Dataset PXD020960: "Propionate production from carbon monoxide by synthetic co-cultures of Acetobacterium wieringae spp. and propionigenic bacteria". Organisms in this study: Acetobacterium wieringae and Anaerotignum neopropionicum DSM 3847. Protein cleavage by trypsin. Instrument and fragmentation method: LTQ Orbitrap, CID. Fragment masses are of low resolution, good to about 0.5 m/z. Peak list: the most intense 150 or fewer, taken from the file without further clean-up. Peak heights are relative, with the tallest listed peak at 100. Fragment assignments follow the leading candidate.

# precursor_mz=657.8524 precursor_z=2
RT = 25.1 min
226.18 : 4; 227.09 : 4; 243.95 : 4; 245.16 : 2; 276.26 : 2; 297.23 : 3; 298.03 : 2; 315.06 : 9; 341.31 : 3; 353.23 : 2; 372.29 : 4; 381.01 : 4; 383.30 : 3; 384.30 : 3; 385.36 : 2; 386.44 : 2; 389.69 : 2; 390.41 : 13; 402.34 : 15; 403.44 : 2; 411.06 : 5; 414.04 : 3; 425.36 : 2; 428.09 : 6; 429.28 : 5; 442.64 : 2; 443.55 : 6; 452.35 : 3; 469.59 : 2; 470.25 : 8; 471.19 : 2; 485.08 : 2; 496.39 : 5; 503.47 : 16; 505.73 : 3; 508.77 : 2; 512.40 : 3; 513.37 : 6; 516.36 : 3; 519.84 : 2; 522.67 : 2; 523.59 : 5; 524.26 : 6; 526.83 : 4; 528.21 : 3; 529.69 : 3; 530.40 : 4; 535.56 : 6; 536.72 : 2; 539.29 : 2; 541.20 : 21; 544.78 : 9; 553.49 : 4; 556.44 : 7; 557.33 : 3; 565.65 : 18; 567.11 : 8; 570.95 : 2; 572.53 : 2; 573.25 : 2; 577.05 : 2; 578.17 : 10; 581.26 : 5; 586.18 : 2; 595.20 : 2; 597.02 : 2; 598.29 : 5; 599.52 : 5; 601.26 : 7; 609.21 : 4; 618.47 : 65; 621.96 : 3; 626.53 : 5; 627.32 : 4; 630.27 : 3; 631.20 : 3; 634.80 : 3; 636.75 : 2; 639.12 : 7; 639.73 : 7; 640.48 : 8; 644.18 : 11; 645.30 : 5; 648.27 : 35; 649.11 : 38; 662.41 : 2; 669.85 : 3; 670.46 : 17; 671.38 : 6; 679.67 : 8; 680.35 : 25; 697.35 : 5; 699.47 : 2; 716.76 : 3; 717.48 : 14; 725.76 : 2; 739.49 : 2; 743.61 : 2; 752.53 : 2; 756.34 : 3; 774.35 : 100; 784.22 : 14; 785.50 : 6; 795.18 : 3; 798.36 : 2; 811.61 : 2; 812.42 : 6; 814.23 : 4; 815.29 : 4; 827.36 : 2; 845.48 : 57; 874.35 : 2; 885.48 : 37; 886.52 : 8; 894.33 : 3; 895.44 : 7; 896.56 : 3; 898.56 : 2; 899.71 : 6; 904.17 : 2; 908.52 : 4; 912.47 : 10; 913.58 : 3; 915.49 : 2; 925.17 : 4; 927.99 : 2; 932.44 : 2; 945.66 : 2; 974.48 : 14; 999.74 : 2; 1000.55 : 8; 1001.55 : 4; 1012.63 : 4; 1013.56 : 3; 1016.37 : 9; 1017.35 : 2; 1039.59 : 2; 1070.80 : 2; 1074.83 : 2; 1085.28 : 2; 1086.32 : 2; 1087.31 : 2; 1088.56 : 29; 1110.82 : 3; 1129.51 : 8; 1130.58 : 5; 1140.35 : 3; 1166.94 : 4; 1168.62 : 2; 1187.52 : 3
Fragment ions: 276.26 is y2 +TR, 390.41 is y3 +N, 503.47 is y4 +L, 618.47 is y5 +D, 717.48 is y6 +V, 774.35 is y7 +G, 845.48 is y8 +A, 974.48 is y9 +E, 1088.56 is y10 +N, 544.78 is y10 2+, 341.31 is b3 +ILN, 470.25 is b4 +E, 541.20 is b5 +A, 598.29 is b6 +G, 697.35 is b7 +V, 812.42 is b8 +D, 1039.59 is b10 +LN, 452.35 is b4-H2O, 524.26 is b5-NH3, 680.35 is b7-NH3, 908.52 is b9-NH3, 513.37 is a5, 649.11 is precursor-H2O 2+, 471.19 is b4 isotope
Ranking:
1. ILNEAGVDLNTR - 0.99
Calculated mass: 1313.6939 Da
Mass error: -2.8 ppm
Matched intensity: 44%
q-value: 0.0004
From protein: Small ribosomal subunit protein uS13 (rpsM, A0A136WCT1)
Protein positions: 33-44
Organism: Anaerotignum neopropionicum
Precursor neutral mass: 1313.690 Da